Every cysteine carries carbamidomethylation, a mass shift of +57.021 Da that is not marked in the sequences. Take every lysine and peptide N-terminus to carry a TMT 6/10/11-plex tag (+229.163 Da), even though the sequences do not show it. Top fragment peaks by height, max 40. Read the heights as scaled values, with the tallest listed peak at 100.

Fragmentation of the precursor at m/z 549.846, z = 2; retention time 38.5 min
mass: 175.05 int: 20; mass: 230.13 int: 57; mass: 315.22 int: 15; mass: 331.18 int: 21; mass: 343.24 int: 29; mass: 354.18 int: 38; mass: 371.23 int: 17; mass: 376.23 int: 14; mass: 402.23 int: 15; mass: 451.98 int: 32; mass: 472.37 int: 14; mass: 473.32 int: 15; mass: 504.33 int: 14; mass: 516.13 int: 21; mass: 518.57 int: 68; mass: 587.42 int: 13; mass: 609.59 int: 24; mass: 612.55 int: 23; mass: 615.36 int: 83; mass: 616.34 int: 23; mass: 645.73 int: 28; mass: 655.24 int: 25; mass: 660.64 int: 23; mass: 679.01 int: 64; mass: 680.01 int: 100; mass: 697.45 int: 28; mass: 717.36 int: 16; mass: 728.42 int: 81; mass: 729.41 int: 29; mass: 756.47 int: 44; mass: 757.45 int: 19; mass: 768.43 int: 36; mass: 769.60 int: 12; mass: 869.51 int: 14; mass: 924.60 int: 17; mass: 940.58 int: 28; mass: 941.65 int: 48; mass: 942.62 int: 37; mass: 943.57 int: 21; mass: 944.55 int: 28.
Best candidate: TAGGVIPVR
Match confidence: confident, 99%
Modifications: only the fixed ones | Formula: C46[13C]4H88N13[15N]O13 | Monoisotopic mass: 1097.6760 Da | Bonds covered: 6 of 8 | Order taken from the database: P7-V8
Peak assignments:
mass: 175.05 int: 20 label: y1+; mass: 230.13 int: 57 label: ?; mass: 315.22 int: 15 label: ?; mass: 331.18 int: 21 label: b1+; mass: 343.24 int: 29 label: ?; mass: 354.18 int: 38 label: y3-NH3+; mass: 371.23 int: 17 label: y3+; mass: 376.23 int: 14 label: ?; mass: 402.23 int: 15 label: b2+; mass: 451.98 int: 32 label: ?; mass: 472.37 int: 14 label: ?; mass: 473.32 int: 15 label: ?; mass: 504.33 int: 14 label: ?; mass: 516.13 int: 21 label: b4+; mass: 518.57 int: 68 label: ?; mass: 587.42 int: 13 label: ?; mass: 609.59 int: 24 label: ?; mass: 612.55 int: 23 label: ?; mass: 615.36 int: 83 label: b5+; mass: 616.34 int: 23 label: b5+ isotope; mass: 645.73 int: 28 label: ?; mass: 655.24 int: 25 label: ?; mass: 660.64 int: 23 label: ?; mass: 679.01 int: 64 label: ?; mass: 680.01 int: 100 label: ?; mass: 697.45 int: 28 label: y7+; mass: 717.36 int: 16 label: ?; mass: 728.42 int: 81 label: b6+; mass: 729.41 int: 29 label: b6+ isotope; mass: 756.47 int: 44 label: ?; mass: 757.45 int: 19 label: ?; mass: 768.43 int: 36 label: y8+; mass: 769.60 int: 12 label: y8+ isotope; mass: 869.51 int: 14 label: ?; mass: 924.60 int: 17 label: b8+; mass: 940.58 int: 28 label: ?; mass: 941.65 int: 48 label: ?; mass: 942.62 int: 37 label: ?; mass: 943.57 int: 21 label: ?; mass: 944.55 int: 28 label: ?.

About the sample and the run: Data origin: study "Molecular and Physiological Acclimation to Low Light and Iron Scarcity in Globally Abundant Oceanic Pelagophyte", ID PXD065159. This sample is of Pelagomonas calceolata origin. Cell pellets lysed, proteins reduced, alkylated, trypsin digested, C18 desalted, TMT10plex labelled with pooled reference channels, five sets fractionated by high-pH C18 and analysed on an LTQ Orbitrap Velos. The sample: strain: CCMP1756; material: cells; medium: Aquil synthetic seawater; mixed conditions: iron replete, deplete and resupply at high and low light, day and night, plus pooled reference; fraction: 9. For digestion, trypsin was used. Recorded with CID fragmentation (instrument: LTQ Orbitrap Velos). MS2 resolution: low (0.5 m/z tolerance).